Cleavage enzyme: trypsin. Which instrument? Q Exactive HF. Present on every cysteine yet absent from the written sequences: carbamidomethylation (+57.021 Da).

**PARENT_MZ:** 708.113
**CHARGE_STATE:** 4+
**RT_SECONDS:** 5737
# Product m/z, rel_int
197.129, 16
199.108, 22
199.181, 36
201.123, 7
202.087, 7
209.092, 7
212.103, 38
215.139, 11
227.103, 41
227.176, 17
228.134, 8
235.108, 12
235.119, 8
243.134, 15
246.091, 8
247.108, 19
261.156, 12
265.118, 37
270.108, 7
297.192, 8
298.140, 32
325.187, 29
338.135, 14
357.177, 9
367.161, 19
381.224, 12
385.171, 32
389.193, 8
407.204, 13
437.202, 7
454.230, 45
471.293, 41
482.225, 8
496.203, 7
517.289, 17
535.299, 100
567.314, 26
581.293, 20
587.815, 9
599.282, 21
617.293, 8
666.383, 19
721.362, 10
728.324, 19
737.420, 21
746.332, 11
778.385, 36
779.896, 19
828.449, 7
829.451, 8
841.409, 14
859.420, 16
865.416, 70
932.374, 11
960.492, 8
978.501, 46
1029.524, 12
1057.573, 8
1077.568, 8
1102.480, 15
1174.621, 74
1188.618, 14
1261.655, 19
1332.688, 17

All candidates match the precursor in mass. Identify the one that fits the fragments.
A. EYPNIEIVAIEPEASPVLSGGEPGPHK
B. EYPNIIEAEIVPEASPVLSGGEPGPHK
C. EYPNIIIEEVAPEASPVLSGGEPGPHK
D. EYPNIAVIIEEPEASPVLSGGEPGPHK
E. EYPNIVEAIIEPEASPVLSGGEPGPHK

A, EYPNIEIVAIEPEASPVLSGGEPGPHK.

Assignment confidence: confident, 99%
Annotated peaks:
ion	m/z
internal PV	197.13
internal EP-CO	199.11
internal LS	201.12
internal EP-H2O	209.09
internal PN	212.10
internal IE-CO	215.14
internal EP	227.10
internal NI	228.13
internal PH	235.12
internal IE	243.13
a2	265.12
internal PEA	298.14
internal PNI	325.19
internal NIE	357.18
y3	381.22
internal PEAS	385.17
internal PGPH	389.19
internal PNIE	454.23
internal PEASP	482.23
y5	535.30
internal PNIEI	567.31
internal PEASPV	581.29
y12++	587.82
b5-H2O	599.28
b5	617.29
internal PNIEIV	666.38
y7	721.36
b6-H2O	728.32
b6	746.33
y8	778.39
y16++	779.90
b7-H2O	841.41
b7	859.42
y9	865.42
y10-H2O	960.49
y10	978.50
b9	1029.52
y11	1077.57
y12	1174.62
y13	1261.66
y14	1332.69